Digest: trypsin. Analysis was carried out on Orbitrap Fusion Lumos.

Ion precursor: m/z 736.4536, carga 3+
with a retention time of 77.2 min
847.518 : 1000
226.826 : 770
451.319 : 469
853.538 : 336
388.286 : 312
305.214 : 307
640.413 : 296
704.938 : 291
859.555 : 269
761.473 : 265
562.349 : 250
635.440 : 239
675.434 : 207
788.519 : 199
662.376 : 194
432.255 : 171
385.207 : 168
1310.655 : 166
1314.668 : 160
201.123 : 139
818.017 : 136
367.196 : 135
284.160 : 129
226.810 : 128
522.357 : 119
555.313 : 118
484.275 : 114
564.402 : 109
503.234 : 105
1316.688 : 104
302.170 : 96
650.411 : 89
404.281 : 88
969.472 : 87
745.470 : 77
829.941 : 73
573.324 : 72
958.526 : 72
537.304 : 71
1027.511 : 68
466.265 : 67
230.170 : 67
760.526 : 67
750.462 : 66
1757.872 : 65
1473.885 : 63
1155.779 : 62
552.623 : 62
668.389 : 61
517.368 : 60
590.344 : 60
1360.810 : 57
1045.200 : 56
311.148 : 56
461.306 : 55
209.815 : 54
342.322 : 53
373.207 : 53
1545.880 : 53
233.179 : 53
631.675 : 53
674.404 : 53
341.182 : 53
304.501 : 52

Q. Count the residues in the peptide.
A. Its length is 15 residues.

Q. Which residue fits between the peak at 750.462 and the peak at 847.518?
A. The match is proline (P): gap 97.056, residue mass 97.053.

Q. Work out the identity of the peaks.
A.
451.319,y1 +K[TMTpro]
564.402,y2 +L
635.440,y3 +A
750.462,y4 +D
847.518,y5 +P
640.413,y6++ +K[TMTpro]
704.938,y7++ +E
761.473,y8++ +L
818.017,y9++ +L
853.538,y10++ +A
201.123,b2 +SL
302.170,b3 +T
573.324,b6 +TVA
284.160,b3-H2O
385.207,b4-H2O
484.275,b5-H2O
555.313,b6-H2O
373.207,int. TTVA
562.349,int. EK[TMTpro]
675.434,int. LEK[TMTpro]
788.519,int. LLEK[TMTpro]
305.214,tag ion

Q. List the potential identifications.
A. SLTTVALLEK[TMTpro]PDALK[TMTpro]
Conf.: very strong
Alternatives: none